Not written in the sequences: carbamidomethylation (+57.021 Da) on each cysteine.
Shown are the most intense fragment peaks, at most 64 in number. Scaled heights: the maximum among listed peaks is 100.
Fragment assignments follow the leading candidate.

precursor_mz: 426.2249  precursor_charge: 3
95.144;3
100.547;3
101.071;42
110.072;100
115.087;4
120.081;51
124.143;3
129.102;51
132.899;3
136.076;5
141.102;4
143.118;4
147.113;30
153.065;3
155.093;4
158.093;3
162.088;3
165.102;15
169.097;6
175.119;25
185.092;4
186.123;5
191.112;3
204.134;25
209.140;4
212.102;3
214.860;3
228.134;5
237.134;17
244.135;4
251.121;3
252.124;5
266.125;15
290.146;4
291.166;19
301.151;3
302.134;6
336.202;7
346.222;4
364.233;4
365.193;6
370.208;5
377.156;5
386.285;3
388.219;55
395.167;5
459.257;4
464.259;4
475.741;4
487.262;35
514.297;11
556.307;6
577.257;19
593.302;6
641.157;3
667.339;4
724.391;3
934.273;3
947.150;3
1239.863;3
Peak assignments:
147.113	y1
204.134	y2
291.166	y3
388.219	y4
459.257	y5
556.307	y6
475.741	y9²⁺
228.134	b3
464.259	b5
129.102	y1-H2O
186.123	y2-H2O
370.208	y4-H2O
667.339	y7-H2O
101.071	a2
141.102	int PA-CO
169.097	int PA
185.092	int PS
209.140	int VH-CO
237.134	int VH
266.125	int HQ
336.202	int VVH
365.193	int VHQ
377.156	int HQE-H2O
395.167	int HQE
110.072	immonium H
Rank 1: GAVVHQEPAPSGK
Estimated probability: 99%
Molecular formula: C55H89N17O18; Theoretical neutral mass: 1275.6571 Da; Matched intensity: 62%; Bond coverage: 9 of 12; Source protein: Altered inheritance of mitochondria protein 3 (AIM3, P38266); Location: 453-465; Measured neutral mass: 1275.653 Da

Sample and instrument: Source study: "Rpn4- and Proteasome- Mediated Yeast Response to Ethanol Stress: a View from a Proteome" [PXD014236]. Taxon: Saccharomyces cerevisiae. Sample conditions: medium: YPD. Enzyme used for proteolysis: trypsin. MS used: Q Exactive HF.